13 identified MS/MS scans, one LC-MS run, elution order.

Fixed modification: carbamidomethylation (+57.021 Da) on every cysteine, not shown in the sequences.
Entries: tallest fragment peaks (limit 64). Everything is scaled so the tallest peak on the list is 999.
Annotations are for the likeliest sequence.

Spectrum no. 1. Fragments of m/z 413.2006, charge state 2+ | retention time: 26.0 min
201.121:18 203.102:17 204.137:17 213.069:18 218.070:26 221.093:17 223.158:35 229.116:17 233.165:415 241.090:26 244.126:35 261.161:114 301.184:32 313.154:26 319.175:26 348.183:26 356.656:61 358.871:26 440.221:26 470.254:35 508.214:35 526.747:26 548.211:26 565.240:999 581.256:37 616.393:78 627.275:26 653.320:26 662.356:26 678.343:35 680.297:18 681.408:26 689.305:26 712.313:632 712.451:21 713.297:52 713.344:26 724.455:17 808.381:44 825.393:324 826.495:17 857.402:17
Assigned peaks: 348.183 y(3) +SNK | 508.214 y(4) +C | 712.313 y(6) +FG | 356.656 y(6)++ | 261.161 b(2) +LF | 565.240 b(5) +GCS | 244.126 y(2)-NH3 | 548.211 y(5)-NH3 | 233.165 a(2) | 825.393 precursor
Interpretation: LFGCSNK, 99%
Formula: C35H56N10O11S
Bonds covered: 5 of 6

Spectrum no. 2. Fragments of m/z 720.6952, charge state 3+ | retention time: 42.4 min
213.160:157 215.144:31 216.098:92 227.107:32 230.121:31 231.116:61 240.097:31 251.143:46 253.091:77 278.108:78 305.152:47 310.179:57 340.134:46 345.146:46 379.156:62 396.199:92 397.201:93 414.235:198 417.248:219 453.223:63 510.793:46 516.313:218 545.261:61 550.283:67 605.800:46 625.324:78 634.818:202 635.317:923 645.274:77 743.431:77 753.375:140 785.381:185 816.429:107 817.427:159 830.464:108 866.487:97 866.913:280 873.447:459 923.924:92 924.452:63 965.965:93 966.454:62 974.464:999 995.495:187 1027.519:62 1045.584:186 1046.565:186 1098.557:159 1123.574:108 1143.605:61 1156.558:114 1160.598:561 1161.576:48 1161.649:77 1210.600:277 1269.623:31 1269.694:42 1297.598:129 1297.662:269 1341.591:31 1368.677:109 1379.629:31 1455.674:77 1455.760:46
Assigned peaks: 417.248 y(3) +IER | 516.313 y(4) +V | 743.431 y(6) +NL | 830.464 y(7) +S | 1045.584 y(9) +TN | 1160.598 y(10) +D | 1297.662 y(11) +H | 1368.677 y(12) +A | 785.381 y(14)++ +NS | 866.913 y(15)++ +Y | 923.924 y(16)++ +N | 974.464 y(17)++ +T | 213.160 b(2) +LV | 965.965 y(17)-NH3++ | 414.235 internal-SNLV
Interpretation: LVTNYNSAHDTNSNLVIER, 99%
Formula: C91H146N28O33
Bonds covered: 12 of 18

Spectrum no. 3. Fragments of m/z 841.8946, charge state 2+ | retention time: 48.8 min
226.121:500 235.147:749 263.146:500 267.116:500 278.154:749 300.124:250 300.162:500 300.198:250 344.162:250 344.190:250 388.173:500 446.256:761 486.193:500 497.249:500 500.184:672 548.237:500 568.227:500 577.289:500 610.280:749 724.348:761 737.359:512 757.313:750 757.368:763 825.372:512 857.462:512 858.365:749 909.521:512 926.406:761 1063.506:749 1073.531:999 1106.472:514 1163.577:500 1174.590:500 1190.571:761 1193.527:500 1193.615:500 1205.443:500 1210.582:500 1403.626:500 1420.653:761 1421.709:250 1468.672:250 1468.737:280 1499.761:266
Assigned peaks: 278.154 y(2) +MK | 724.348 y(6) | 1210.582 y(10) | 1468.672 y(12) +EE | 610.280 b(5) | 1193.527 y(10)-NH3
Interpretation: TIEEHFTTFGNQMK, 90%
Formula: C74H111N19O24S
Bonds covered: 5 of 13

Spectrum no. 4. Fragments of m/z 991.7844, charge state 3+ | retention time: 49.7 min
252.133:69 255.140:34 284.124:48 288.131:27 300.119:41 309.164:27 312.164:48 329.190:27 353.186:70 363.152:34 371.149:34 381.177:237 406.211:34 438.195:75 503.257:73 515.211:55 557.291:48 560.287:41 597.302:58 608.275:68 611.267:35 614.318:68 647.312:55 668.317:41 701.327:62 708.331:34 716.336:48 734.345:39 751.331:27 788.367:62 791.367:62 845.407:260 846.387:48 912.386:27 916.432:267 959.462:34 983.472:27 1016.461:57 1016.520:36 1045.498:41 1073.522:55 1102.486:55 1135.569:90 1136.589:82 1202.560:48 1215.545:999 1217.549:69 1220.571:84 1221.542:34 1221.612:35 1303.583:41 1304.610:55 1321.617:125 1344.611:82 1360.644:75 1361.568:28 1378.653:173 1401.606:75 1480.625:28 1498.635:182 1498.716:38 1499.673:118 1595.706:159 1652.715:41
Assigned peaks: 329.190 y(3) +GPR | 557.291 y(5) +PM | 614.318 y(6) +G | 701.327 y(7) +S | 788.367 y(8) +S | 845.407 y(9) +G | 916.432 y(10) +A | 1102.486 y(12) +GE | 1215.545 y(13) +P[+15.9949] | 608.275 y(13)++ | 1344.611 y(14) +E | 1401.606 y(15) +G | 1498.635 y(16) +P | 1595.706 y(17) +P | 1652.715 y(18) +G | 252.133 b(3) +GPP | 406.211 b(5) +GP | 503.257 b(6) +P | 560.287 b(7) +G | 647.312 b(8) +S | 734.345 b(9) +S | 791.367 b(10) +G | 1016.461 b(12) +PQ | 1073.522 b(13) +G | 1220.571 b(14) +F | 1321.617 b(15) +T | 1378.653 b(16) +G | 312.164 y(3)-NH3 | 1480.625 y(16)-H2O | 716.336 b(9)-H2O | 1202.560 b(14)-H2O | 1303.583 b(15)-H2O | 1304.610 b(15)-NH3 | 1360.644 b(16)-H2O | 284.124 internal-PGE | 300.119 internal-GEP[+15.9949] | 381.177 internal-PPGE | 515.211 internal-P[+15.9949]GEAGS
Interpretation: GPPGPPGSSGPQGFTGPPGEP[+15.9949]GEAGSSGPMGPR, 99%
Formula: C126H189N37O45S
Bonds covered: 24 of 32

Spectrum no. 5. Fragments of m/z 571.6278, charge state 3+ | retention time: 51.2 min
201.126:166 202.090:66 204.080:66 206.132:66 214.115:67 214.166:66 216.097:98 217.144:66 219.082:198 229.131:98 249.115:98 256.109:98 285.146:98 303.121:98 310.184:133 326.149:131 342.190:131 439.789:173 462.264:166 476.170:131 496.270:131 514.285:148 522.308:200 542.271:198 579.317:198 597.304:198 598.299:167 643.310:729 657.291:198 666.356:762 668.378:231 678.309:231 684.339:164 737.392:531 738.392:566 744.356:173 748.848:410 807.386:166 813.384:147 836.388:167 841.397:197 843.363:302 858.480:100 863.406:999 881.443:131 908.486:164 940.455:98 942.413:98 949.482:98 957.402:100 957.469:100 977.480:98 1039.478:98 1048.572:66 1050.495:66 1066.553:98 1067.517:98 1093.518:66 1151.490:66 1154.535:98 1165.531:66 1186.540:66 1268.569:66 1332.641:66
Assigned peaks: 522.308 y(4) | 579.317 y(5) +G | 666.356 y(6) +S | 737.392 y(7) +A | 342.190 b(3) +RAN | 643.310 b(6) +ATE | 863.406 b(8) +YG | 496.270 b(5)-H2O | 216.097 internal-ASG
Interpretation: RANATEYGLASGVFTR, 90%
Formula: C74H117N23O24
Bonds covered: 7 of 15

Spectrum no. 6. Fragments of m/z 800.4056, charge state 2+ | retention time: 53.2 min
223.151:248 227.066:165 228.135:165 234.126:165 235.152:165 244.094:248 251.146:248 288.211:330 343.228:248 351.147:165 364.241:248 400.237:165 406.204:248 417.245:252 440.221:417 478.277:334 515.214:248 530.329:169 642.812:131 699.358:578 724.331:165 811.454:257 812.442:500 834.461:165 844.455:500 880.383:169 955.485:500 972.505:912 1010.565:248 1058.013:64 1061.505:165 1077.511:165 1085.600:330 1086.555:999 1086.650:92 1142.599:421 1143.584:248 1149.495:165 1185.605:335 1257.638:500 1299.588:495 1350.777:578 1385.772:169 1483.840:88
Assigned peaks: 417.245 y(3) +ELR | 530.329 y(4) +L | 844.455 y(7) +ANE | 972.505 y(8) +Q | 1085.600 y(9) +I | 1142.599 y(10) +G | 1257.638 y(11) +D | 515.214 b(5) | 955.485 y(8)-NH3
Interpretation: DVQDGIQANELELR, 98%
Formula: C66H110N20O26
Bonds covered: 7 of 13

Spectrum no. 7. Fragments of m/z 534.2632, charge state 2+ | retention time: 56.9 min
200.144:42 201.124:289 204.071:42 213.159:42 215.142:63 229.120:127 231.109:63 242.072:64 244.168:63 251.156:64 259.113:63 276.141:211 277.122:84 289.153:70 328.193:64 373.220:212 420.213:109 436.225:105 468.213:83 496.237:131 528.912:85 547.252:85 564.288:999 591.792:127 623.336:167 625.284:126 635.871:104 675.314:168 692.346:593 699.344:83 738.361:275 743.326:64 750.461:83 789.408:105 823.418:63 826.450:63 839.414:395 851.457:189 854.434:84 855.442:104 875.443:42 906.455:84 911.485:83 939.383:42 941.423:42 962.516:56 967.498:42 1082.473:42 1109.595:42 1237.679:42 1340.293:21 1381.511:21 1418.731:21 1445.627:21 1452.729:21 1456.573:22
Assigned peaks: 436.225 y(3) +FNR | 564.288 y(5) +GA | 692.346 y(6) +Q | 839.414 y(7) +F | 420.213 y(7)++ | 229.120 b(2) +DL | 547.252 y(5)-NH3 | 675.314 y(6)-NH3 | 201.124 a(2)
Interpretation: DLFQGAFNR, 90%
Formula: C48H70N14O14
Bonds covered: 4 of 8

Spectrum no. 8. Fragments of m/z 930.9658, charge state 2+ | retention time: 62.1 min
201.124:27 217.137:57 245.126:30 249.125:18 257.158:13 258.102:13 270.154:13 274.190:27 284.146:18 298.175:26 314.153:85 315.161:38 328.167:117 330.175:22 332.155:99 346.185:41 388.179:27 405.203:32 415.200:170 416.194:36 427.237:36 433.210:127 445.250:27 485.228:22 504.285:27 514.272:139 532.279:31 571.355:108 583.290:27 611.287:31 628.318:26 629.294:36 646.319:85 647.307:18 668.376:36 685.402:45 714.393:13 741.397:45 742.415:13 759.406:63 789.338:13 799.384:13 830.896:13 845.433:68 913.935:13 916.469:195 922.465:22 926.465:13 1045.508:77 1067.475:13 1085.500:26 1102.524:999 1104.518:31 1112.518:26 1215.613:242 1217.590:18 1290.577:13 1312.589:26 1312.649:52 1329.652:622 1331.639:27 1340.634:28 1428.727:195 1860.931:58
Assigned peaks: 274.190 y(2) +VR | 571.355 y(5) +PSL | 685.402 y(6) +N | 845.433 y(7) +C | 916.469 y(8) +A | 1045.508 y(9) +E | 1102.524 y(10) +G | 1215.613 y(11) +I | 1329.652 y(12) +N | 1428.727 y(13) +V | 332.155 b(3) +SPF | 433.210 b(4) +T | 532.279 b(5) +V | 646.319 b(6) +N | 759.406 b(7) +I | 1290.577 b(12) | 257.158 y(2)-NH3 | 668.376 y(6)-NH3 | 1085.500 y(10)-NH3 | 1312.649 y(12)-NH3 | 314.153 b(3)-H2O | 415.200 b(4)-H2O | 514.272 b(5)-H2O | 628.318 b(6)-H2O | 629.294 b(6)-NH3 | 741.397 b(7)-H2O | 799.384 b(8)-NH3 | 504.285 a(5) | 922.465 precursor-NH3++ | 1860.931 precursor | 201.124 internal-TV | 245.126 internal-PF | 249.125 internal-FT | 298.175 internal-PSL
Interpretation: SPFTVNIGEACNPSLVR, 99%
Formula: C80H129N23O26S
Bonds covered: 11 of 16
Taxon: Oncorhynchus mykiss

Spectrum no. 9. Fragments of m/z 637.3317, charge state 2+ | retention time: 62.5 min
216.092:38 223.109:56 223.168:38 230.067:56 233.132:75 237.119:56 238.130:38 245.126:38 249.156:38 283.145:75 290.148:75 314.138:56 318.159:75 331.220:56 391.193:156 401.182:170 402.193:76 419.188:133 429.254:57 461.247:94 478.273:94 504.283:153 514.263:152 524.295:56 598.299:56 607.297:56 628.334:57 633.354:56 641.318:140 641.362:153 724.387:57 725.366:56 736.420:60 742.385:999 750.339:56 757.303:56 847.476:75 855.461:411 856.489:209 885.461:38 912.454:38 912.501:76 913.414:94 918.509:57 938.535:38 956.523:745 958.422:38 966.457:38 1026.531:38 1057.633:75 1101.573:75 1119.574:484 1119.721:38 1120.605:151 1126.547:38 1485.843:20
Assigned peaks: 478.273 y(4) | 742.385 y(6) +TY | 855.461 y(7) +I | 956.523 y(8) +T | 1119.574 y(9) +Y | 419.188 b(4) | 461.247 y(4)-NH3 | 724.387 y(6)-H2O | 725.366 y(6)-NH3 | 1101.573 y(9)-H2O | 401.182 b(4)-H2O | 514.263 b(5)-H2O | 290.148 a(3) | 391.193 a(4) | 628.334 precursor-H2O++
Interpretation: GPYTITYFGVR, 99%
Formula: C61H88N14O16
Bonds covered: 5 of 10

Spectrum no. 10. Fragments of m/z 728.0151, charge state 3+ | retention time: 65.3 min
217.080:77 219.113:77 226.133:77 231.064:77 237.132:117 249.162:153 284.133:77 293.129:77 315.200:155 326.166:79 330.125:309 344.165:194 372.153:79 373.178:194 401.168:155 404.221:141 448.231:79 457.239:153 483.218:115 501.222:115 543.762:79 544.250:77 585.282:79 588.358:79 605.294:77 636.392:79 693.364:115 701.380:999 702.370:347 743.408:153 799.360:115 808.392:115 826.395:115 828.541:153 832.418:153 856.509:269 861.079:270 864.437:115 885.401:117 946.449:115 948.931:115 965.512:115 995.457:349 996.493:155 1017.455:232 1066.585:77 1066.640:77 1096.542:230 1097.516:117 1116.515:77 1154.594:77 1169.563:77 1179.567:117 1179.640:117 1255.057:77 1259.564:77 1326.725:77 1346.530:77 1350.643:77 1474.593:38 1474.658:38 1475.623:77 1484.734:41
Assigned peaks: 701.380 y(7) | 832.418 y(8) +M | 1096.542 y(10) +TY | 1259.564 y(11) +Y | 501.222 b(4) | 826.395 b(7) +PID | 543.762 b(9)++ +PY | 1350.643 b(11) +TY | 483.218 b(4)-H2O | 693.364 b(6)-H2O | 808.392 b(7)-H2O | 1169.563 b(10)-H2O | 585.282 b(10)-H2O++ | 995.457 b(18)-H2O++
Interpretation: ENKEPIDPYTYMPFGAGPR, 90%
Formula: C99H144N24O30S
Bonds covered: 6 of 18

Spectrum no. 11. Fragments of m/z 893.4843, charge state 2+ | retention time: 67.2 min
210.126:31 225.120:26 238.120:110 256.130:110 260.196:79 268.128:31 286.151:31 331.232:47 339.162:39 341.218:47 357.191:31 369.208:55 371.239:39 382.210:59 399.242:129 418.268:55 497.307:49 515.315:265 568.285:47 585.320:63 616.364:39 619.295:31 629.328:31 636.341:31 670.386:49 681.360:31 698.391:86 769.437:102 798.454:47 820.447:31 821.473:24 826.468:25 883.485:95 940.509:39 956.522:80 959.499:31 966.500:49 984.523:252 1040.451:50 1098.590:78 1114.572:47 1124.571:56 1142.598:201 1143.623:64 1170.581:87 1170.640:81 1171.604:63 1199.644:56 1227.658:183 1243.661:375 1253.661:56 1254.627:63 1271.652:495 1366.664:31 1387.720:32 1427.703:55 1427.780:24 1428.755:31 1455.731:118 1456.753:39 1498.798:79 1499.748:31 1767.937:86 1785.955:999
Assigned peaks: 260.196 y(2) +LK | 331.232 y(3) +A | 418.268 y(4) +S | 515.315 y(5) +P | 616.364 y(6) +T | 1387.720 y(13) | 399.242 b(3) +RLE | 585.320 b(4) +W | 698.391 b(5) +I | 769.437 b(6) +A | 826.468 b(7) +G | 883.485 b(8) +G | 984.523 b(9) +T | 1271.652 b(11) +WT | 636.341 b(11)++ | 1455.731 b(13) +PS | 820.447 b(15)++ +AL | 497.307 y(5)-H2O | 1498.798 y(14)-H2O | 1499.748 y(14)-NH3 | 382.210 b(3)-NH3 | 568.285 b(4)-NH3 | 681.360 b(5)-NH3 | 966.500 b(9)-H2O | 1253.661 b(11)-H2O | 1254.627 b(11)-NH3 | 371.239 a(3) | 1243.661 a(11) | 1785.955 precursor | 238.120 internal-PSA-H2O | 256.130 internal-PSA
Interpretation: RLEWIAGGTWTPSALK, 99%
Formula: C83H128N22O22
Bonds covered: 13 of 15

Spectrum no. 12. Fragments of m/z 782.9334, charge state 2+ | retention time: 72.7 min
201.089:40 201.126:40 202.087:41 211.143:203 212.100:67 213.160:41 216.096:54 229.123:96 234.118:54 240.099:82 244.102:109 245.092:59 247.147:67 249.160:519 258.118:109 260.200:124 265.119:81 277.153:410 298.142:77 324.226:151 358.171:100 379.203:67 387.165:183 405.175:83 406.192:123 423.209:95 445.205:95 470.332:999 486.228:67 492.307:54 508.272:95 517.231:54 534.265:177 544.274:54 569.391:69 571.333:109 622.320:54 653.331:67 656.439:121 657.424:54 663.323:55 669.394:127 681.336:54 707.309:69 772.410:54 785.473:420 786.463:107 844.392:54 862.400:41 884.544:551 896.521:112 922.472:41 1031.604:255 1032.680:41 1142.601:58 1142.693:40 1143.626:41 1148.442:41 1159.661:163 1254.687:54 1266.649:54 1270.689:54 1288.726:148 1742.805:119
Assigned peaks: 260.200 y(2) +LK | 470.332 y(4) +PL | 569.391 y(5) +V | 656.439 y(6) +S | 785.473 y(7) +E | 884.544 y(8) +V | 1031.604 y(9) +F | 1159.661 y(10) +Q | 1288.726 y(11) +E | 277.153 b(2) +LY | 406.192 b(3) +E | 534.265 b(4) +Q | 681.336 b(5) +F | 571.333 y(10)-H2O++ | 1270.689 y(11)-H2O | 517.231 b(4)-NH3 | 663.323 b(5)-H2O | 249.160 a(2) | 653.331 a(5) | 211.143 internal-PL | 324.226 internal-PLL | 387.165 internal-EQF-H2O | 405.175 internal-EQF
Interpretation: LYEQFVESVPLLK, 99%
Formula: C75H117N15O21
Bonds covered: 9 of 12

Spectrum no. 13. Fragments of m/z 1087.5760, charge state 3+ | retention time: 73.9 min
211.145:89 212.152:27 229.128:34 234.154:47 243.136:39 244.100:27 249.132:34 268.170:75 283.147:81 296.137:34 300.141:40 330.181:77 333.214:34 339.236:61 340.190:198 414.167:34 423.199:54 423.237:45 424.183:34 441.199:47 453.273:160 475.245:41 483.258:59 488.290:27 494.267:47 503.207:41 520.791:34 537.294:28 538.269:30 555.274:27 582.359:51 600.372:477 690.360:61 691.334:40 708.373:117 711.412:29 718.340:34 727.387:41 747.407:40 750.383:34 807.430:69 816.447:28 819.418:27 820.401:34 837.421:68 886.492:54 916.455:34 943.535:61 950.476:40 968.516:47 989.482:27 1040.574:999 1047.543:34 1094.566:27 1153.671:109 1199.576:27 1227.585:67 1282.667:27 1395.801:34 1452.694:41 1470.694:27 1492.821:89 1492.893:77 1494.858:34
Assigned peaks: 333.214 y(3) +VSK | 600.372 y(6) +PGL | 886.492 y(9) +ASQ | 943.535 y(10) +G | 1040.574 y(11) +P | 520.791 y(11)++ | 1153.671 y(12) +I | 1395.801 y(14) +LE | 1492.821 y(15) +P | 968.516 b(9) | 1227.585 b(12) +DSG | 1470.694 b(15) +ATA | 582.359 y(6)-H2O | 711.412 y(7)-NH3 | 330.181 b(3)-H2O | 837.421 b(8)-H2O | 1452.694 b(15)-H2O | 211.145 internal-PL | 243.136 internal-LE | 453.273 internal-PLEI
Interpretation: VTFYGSSLLDSGATAIGQPLEIPGASQPGLVSK, 90%
Formula: C146H234N36O48
Bonds covered: 11 of 32

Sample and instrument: The sample was taken from Oncorhynchus mykiss. Sample conditions: material: posterior intestinal mucosa; treatment: mock exposure (sterile tryptic soya broth); time: 3 days post exposure; extract: FASP tryptic digest. The digest was prepared with trypsin. For these measurements the instrument was TripleTOF 5600.